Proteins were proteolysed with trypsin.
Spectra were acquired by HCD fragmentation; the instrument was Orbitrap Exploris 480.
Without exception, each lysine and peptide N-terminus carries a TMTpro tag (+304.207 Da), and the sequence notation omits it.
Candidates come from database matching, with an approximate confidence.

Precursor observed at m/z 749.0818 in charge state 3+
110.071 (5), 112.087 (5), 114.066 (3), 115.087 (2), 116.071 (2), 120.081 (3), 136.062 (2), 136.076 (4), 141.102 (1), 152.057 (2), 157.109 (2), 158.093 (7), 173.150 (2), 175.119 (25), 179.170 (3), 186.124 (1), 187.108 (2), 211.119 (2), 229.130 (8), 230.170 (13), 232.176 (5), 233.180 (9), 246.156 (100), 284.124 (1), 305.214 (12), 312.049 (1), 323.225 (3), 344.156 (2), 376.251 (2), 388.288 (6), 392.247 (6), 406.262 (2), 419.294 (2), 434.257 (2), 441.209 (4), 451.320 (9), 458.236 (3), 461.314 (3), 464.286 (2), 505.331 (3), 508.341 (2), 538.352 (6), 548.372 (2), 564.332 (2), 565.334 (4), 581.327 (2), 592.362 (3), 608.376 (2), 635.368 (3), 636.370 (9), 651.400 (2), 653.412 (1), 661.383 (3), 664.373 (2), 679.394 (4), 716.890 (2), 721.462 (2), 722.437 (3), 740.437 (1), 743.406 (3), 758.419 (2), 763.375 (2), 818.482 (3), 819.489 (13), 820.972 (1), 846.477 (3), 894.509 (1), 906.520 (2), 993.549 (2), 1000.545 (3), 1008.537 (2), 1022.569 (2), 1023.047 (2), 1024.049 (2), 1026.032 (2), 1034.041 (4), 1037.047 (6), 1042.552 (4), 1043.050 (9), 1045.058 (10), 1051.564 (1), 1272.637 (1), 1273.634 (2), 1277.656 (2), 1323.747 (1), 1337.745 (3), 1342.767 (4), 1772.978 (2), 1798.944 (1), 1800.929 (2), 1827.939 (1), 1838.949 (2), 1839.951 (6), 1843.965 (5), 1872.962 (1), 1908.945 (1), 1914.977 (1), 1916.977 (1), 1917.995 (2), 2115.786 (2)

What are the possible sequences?
RQQEGFKGTFPDAR
How sure: very strong

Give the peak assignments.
[(112.087, "imm. R-NH3"), (120.081, "imm. F"), (157.109, "y1-H2O"), (158.093, "y1-NH3"), (175.119, "y1"), (229.130, "y2-NH3"), (246.156, "y2"), (284.124, "internal PDA"), (305.214, "whole tag"), (344.156, "y3-NH3"), (441.209, "y4-NH3"), (458.236, "y4"), (461.314, "b1"), (743.406, "precursor-NH3^3"), (763.375, "y7"), (818.482, "a4"), (820.972, "b9^2"), (846.477, "b4"), (894.509, "b10^2"), (1000.545, "b12^2")]

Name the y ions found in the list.
y1, y2, y4 and y7.

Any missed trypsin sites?
2 (after R1 and K7).

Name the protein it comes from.
Non-POU domain-containing octamer-binding protein (NONO, Q15233), residues 365 to 378.